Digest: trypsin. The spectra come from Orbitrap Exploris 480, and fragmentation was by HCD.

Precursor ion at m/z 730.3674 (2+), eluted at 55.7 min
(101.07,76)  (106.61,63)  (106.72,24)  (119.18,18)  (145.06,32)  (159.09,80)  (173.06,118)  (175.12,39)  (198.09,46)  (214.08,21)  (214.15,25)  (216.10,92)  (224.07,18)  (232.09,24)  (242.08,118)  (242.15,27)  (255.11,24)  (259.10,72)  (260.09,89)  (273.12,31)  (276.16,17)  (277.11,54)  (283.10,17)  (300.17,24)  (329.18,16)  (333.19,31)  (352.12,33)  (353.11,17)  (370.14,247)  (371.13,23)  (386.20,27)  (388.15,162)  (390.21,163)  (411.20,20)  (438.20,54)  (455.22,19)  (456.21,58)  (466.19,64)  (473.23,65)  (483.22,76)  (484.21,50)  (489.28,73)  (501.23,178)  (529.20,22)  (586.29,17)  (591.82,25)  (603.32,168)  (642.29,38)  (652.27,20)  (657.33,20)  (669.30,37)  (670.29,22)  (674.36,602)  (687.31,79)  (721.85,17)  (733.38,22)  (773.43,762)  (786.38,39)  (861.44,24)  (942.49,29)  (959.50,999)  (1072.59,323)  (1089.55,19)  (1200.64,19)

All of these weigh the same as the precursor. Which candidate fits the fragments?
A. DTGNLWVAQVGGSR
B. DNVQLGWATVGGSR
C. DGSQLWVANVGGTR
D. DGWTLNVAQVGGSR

Option: C; peptide: DGSQLWVANVGGTR.

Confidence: 99%
Peak labels:
101.07 → imm(Q)
145.06 → a2
159.09 → imm(W)
173.06 → b2
175.12 → y1
198.09 → internal-SQ-18
214.15 → internal-QL-28
216.10 → internal-SQ
232.09 → a3
242.08 → b3-18
242.15 → internal-QL
255.11 → internal-GSQ-18
260.09 → b3
273.12 → internal-GSQ
276.16 → y2
300.17 → internal-LW
329.18 → internal-SQL
333.19 → y3
370.14 → b4-18
386.20 → internal-GSQL
388.15 → b4
390.21 → y4
473.23 → a5
483.22 → b5-18
484.21 → b5-17
489.28 → y5
501.23 → b5
586.29 → y6-17
591.82 → y11-18^2+
603.32 → y6
657.33 → y7-17
669.30 → b6-18
670.29 → b6-17
674.36 → y7
687.31 → b6
721.85 → p-17^2+
773.43 → y8
786.38 → b7
959.50 → y9
1072.59 → y10
1200.64 → y11